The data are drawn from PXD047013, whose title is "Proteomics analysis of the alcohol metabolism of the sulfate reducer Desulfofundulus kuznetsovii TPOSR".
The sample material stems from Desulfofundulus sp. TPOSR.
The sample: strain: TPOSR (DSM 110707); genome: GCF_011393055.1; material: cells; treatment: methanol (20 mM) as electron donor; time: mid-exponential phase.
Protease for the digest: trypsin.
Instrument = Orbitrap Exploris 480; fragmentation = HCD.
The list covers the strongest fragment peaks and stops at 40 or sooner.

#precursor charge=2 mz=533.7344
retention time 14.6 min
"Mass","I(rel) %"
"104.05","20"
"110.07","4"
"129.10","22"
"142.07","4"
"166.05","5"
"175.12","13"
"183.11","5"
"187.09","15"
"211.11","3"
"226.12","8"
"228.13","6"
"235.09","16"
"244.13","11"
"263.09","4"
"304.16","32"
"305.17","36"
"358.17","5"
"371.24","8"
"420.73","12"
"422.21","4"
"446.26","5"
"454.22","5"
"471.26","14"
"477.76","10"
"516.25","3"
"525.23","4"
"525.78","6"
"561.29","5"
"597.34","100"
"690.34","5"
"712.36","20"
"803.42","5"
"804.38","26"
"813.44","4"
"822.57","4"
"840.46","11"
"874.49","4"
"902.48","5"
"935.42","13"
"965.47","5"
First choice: MMNEDGLEK
Conf.: high, 95%
Chemical formula: C42H71N11O17S2; Calculated monoisotopic mass: 1065.4471 Da; Precursor error: +6.7 ppm; Matched intensity: 24%; Cleavages seen: 5 of 8; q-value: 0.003; Protein: Uncharacterized 2Fe-2 and 4Fe-4S clusters-containing protein, contains DUF4445 domain (SAMN02745219_02136, A0A1M6HWW1)
Ions assigned: 446.26 [y4] | 561.29 [y5] | 690.34 [y6] | 804.38 [y7] | 935.42 [y8] | 263.09 [b2] | 129.10 [y1-H2O] | 235.09 [a2] | 104.05 [imm. M]